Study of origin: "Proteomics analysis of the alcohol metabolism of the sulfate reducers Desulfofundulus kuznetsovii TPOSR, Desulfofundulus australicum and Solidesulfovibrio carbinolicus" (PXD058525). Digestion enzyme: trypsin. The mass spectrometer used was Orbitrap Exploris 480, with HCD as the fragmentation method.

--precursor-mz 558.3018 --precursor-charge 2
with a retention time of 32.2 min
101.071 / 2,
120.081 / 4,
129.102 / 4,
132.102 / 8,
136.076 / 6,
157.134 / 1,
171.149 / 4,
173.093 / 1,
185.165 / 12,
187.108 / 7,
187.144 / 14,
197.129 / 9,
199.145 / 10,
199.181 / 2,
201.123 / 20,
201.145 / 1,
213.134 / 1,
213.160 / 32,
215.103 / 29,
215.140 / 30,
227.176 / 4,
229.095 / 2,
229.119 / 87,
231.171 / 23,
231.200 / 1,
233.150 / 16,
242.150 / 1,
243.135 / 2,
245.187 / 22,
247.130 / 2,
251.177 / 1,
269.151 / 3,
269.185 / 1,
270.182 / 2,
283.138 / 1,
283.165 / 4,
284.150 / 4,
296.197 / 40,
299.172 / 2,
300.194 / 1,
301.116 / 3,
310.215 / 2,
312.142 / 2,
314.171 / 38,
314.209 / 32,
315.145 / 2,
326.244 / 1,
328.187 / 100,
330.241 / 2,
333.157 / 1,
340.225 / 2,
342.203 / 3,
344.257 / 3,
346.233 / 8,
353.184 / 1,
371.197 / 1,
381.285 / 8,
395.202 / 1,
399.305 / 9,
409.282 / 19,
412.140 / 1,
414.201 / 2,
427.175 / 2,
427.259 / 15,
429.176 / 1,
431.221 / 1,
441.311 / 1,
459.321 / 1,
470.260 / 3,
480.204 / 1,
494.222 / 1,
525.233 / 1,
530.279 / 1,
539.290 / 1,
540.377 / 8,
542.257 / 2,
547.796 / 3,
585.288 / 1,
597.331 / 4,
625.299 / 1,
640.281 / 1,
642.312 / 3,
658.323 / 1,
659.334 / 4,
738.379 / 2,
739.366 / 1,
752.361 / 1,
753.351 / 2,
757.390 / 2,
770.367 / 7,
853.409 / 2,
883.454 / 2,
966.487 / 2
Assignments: 132.10 y1 +L; 233.15 y2 +T; 346.23 y3 +I; 229.12 b2 +VE; 342.20 b3 +L; 470.26 b4 +Q; 585.29 b5 +D; 642.31 b6 +G; 770.37 b7 +Q; 883.45 b8 +I; 215.14 y2-18; 752.36 b7-18; 966.49 b9-18; 201.12 a2; 314.21 a3; 299.17 internal GQI; 301.12 internal QDG; 414.20 internal LQDG; 429.18 internal QDGQ; 101.07 imm Q
Possible identities:
* VELQDGQITL, near certain, 99%
Elemental formula: C48H82N12O18
Intensity explained: 32%
Measured neutral mass: 1114.589 Da
Cleavage: one end was not made by the enzyme
Order not shown by the fragments: V1-E2